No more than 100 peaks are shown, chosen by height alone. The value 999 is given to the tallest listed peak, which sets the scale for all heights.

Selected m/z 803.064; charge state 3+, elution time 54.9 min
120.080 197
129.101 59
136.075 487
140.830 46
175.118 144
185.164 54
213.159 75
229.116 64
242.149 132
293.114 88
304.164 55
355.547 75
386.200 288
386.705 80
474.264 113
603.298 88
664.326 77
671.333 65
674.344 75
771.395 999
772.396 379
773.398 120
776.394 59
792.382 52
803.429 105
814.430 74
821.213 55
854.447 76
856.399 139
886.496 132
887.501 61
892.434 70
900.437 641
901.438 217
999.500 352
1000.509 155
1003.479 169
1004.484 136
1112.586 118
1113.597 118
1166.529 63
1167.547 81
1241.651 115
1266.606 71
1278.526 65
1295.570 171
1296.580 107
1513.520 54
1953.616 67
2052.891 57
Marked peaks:
175.12 → y1 +R
304.16 → y2 +E
474.26 → y4 +VA
603.30 → y5 +E
674.34 → y6 +A
771.40 → y7 +P
386.20 → y7^2+
900.44 → y8 +E
999.50 → y9 +V
1112.59 → y10 +L
1241.65 → y11 +E
776.39 → y13^2+ +FY
242.15 → b2 +LQ
856.40 → b7
1003.48 → b8 +F
1166.53 → b9 +Y
1295.57 → b10 +E
1278.53 → b10-NH3
185.16 → LV-CO internal
213.16 → LV internal
229.12 → VE internal
293.11 → YE internal
120.08 → Imm-F
136.08 → Imm-Y
386.71 → y7^2+ M+1
772.40 → y7 M+1
773.40 → y7 M+2
901.44 → y8 M+1
1000.51 → y9 M+1
1004.48 → b8 M+1
1113.60 → y10 M+1
1296.58 → b10 M+1
Proposed sequence: LQQLEEDFYELVEPAEVAER
Match probability: 0.99
Close rivals: none close
Modified residues: none | Chemical formula: C107H163N25O38 | Explained intensity: 83% | Bonds covered: 13 of 19 | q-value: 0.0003 | From protein: E3 ubiquitin-protein ligase Jade-2 (JADE2, Q9NQC1) | Position in protein: 397-416 | Organism: Homo sapiens | Residues whose order the peaks leave open: L1-Q2, Q3-D7, V17-A18

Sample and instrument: Protease for the digest: trypsin. Run on Orbitrap Exploris 480, fragmented with HCD.